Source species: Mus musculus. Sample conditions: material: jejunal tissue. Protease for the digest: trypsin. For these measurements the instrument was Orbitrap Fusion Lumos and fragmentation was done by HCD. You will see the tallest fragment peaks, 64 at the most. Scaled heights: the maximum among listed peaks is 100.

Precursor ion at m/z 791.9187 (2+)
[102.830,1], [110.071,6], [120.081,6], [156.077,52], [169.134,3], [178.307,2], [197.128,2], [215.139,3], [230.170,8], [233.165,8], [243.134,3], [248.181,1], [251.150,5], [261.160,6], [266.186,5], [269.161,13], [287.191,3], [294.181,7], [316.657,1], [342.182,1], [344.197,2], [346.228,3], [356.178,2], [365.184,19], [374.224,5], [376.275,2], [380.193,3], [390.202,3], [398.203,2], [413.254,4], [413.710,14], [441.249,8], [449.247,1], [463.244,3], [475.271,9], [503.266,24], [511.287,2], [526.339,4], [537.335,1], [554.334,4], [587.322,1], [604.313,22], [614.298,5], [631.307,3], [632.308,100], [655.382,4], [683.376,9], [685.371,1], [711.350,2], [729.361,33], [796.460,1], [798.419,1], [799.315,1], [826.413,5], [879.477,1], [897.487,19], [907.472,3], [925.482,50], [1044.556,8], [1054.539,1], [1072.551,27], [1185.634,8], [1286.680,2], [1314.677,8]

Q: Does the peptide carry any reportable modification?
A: Yes, this peptide carries a TMT 6/10/11-plex tag on the N-terminus.

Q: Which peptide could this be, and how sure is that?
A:
  (+229.16)-GSEEPPVFLEIH (confidence 0.99)

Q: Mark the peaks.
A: {"y1 +H": 156.077, "y2 +I": 269.161, "y3 +E": 398.203, "y4 +L": 511.287, "b1 +(+229.16)-G": 287.191, "b2 +S": 374.224, "b3 +E": 503.266, "b4 +E": 632.308, "b5 +P": 729.361, "b6 +P": 826.413, "b7 +V": 925.482, "b8 +F": 1072.551, "b9 +L": 1185.634, "b10 +E": 1314.677, "y2-H2O": 251.150, "y3-H2O": 380.193, "b4-H2O": 614.298, "b5-H2O": 711.350, "b7-H2O": 907.472, "b8-H2O": 1054.539, "a2": 346.228, "a3": 475.271, "a4": 604.313, "a6": 798.419, "a7": 897.487, "a8": 1044.556, "a10": 1286.680, "int(PV-CO)": 169.134, "int(PV)": 197.128, "int(LE-CO)": 215.139, "int(FL-CO)": 233.165, "int(LE)": 243.134, "int(FL)": 261.160, "int(PPV)": 294.181, "int(PVF)": 344.197, "int(FLE)": 390.202, "int(PPVF)": 441.249, "int(PPVFL)": 554.334, "int(PPVFLE)": 683.376, "imm(H)": 110.071, "imm(F)": 120.081, "cleaved tag": 230.170}

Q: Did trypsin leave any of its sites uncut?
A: Count: 0.

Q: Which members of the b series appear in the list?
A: b1, b2, b3, b4, b5, b6, b7, b8, b9 and b10.